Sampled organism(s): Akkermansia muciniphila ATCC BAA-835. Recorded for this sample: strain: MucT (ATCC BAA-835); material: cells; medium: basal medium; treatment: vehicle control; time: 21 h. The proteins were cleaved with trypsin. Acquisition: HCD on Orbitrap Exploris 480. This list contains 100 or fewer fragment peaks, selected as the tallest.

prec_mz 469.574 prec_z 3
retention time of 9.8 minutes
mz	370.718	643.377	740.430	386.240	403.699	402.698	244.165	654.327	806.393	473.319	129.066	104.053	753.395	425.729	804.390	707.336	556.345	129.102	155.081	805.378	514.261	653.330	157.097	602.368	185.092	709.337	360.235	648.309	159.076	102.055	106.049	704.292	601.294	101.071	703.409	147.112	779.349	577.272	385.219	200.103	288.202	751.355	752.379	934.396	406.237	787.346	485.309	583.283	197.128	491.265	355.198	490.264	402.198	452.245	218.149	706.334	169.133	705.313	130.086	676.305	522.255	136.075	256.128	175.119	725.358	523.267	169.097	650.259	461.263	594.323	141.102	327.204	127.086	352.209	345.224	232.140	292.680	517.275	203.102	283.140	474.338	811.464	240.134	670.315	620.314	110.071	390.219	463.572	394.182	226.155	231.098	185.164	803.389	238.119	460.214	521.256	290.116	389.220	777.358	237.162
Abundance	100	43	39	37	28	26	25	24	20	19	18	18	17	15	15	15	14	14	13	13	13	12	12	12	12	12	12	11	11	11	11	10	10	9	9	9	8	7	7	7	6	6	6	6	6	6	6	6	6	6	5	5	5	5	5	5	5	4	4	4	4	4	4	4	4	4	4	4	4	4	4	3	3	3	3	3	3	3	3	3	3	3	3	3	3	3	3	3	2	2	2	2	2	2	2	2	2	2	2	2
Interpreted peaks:
102.055  imm(E)
129.102  y1-H2O
130.086  y1-NH3
147.112  y1
237.162  y4^2+
292.680  y5-H2O^2+
352.209  y6^2+
360.235  y3
385.219  b3
463.572  p-H2O^3+
473.319  y4
514.261  b4
583.283  b5-H2O
601.294  b5
602.368  y5
703.409  y6
787.346  b7-H2O
934.396  b8
Top candidate: REVESCTELGRK
Match probability: 90%
Modifications: none | Molecular formula: C56H99N19O21S | Matched intensity: 16% | Bonds covered: 8 of 11 | Organism: Akkermansia muciniphila | Measured neutral mass: 1405.700 Da
Probably mixed in: GAAPSAVPAAK, 2+, precursor 470.27. Ions: b2 129.066, b3 200.103, y2 218.149, y4 386.240, y5 485.309, y6 556.345, y7 643.377, y8 740.430, y9 811.464